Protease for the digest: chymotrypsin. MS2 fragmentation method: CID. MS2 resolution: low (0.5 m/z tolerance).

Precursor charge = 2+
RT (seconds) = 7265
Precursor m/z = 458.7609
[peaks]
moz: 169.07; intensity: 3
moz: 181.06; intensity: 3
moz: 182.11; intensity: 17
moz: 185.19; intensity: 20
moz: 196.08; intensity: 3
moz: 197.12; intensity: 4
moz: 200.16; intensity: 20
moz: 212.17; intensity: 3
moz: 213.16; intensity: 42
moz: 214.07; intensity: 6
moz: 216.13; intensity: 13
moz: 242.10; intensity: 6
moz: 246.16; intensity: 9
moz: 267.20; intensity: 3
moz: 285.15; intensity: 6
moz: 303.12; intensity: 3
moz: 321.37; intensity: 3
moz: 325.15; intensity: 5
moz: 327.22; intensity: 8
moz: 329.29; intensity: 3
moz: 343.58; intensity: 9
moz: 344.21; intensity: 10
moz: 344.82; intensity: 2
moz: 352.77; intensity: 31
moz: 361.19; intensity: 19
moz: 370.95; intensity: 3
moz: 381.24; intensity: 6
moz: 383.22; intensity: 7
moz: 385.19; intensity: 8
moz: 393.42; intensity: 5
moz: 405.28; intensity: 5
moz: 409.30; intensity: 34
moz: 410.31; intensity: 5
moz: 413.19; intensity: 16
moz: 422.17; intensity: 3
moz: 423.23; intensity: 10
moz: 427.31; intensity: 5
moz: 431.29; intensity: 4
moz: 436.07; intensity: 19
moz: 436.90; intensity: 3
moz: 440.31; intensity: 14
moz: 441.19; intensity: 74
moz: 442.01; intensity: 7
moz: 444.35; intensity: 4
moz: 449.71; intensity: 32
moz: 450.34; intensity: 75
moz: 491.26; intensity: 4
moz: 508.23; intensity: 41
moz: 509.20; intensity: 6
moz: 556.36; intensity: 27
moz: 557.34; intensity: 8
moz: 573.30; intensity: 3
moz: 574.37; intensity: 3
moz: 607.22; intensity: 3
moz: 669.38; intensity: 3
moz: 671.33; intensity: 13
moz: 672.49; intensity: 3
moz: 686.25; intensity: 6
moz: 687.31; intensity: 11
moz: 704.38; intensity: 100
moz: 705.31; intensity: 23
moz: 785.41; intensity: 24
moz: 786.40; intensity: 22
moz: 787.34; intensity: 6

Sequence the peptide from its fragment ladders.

The 2+ precursor at m/z 458.7609 corresponds to a neutral mass of 915.507 Da.

y ladder from the C-terminus, baseline water + proton = 19.018:
y2 246.16: +227.14 = a gap that could be A + R, or K/Q + V, or L/I + N
y3 361.19: +115.03 = D
y4 508.23: +147.04 = F
y5 607.22: +98.99 = V
y6 704.38: +97.16 = P
The last y ion falls 212.13 short of MH+, which corresponds to a gap that could be D + P, or L/I + V

b series read N-terminus first; origin at a proton (1.007):
b2 213.16: +212.15 = a gap that could be D + P, or L/I + V
b4 409.30: +196.14 = a gap that could be P + V
b5 556.36: +147.06 = F
b6 671.33: +114.97 = D
b7 785.41: +114.08 = N
MH+ minus water minus the last b ion: 113.09 = L/I

Reading, N- to C-terminus: <212.15>PVFDNL (unresolved stretches are given as masses). I and L are not distinguished.

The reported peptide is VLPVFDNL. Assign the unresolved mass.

- VL: calculated 212.152, observed 212.15
Its calculated mass is 915.507 Da, and the precursor gives 915.507.

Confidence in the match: very strong, 99%
Ions assigned: [(185.19, "a2"), (213.16, "b2"), (246.16, "y2"), (361.19, "y3"), (381.24, "a4"), (409.30, "b4"), (410.31, "b4 13C"), (449.71, "precursor-H2O^2+"), (491.26, "y4-NH3"), (508.23, "y4"), (509.20, "y4 13C"), (556.36, "b5"), (557.34, "b5 13C"), (607.22, "y5"), (671.33, "b6"), (672.49, "b6 13C"), (687.31, "y6-NH3"), (704.38, "y6"), (705.31, "y6 13C"), (785.41, "b7")]